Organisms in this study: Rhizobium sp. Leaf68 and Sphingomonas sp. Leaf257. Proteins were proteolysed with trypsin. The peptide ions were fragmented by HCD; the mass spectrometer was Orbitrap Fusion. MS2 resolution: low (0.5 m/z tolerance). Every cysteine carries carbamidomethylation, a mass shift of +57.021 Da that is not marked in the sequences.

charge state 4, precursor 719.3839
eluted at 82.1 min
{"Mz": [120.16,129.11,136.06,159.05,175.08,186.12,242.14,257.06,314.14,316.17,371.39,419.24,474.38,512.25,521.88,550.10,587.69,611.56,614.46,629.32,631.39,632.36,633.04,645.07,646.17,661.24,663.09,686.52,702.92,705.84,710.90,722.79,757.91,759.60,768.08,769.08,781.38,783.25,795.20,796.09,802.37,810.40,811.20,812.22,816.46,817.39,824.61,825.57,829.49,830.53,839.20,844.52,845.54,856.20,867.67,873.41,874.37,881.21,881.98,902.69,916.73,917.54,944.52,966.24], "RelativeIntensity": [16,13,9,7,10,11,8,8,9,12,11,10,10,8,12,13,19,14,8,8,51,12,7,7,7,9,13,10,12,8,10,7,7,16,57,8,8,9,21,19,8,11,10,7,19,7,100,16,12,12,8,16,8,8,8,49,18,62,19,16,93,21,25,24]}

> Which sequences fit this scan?
GADPNLRDGRGNTPLLLAVAGGQPDMIR
Match confidence: confident
Not ruled out: n/a

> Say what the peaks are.
m/z 129.11: b2+
m/z 175.08: y1+
m/z 316.17: y5++
m/z 419.24: y3+
m/z 631.39: y5+
m/z 632.36: y5+ M+1
m/z 663.09: b13++
m/z 768.08: b15++
m/z 816.46: y7+
m/z 817.39: y7+ M+1
m/z 824.61: b16++
m/z 873.41: y8+
m/z 874.37: y8+ M+1
m/z 881.21: b17++
m/z 916.73: b18++
m/z 944.52: y9+
m/z 966.24: b19++

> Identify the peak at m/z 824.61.
Peak m/z 824.61 -> b16++: the first 16 residues (GADPNLRDGRGNTPLL), charge 2+.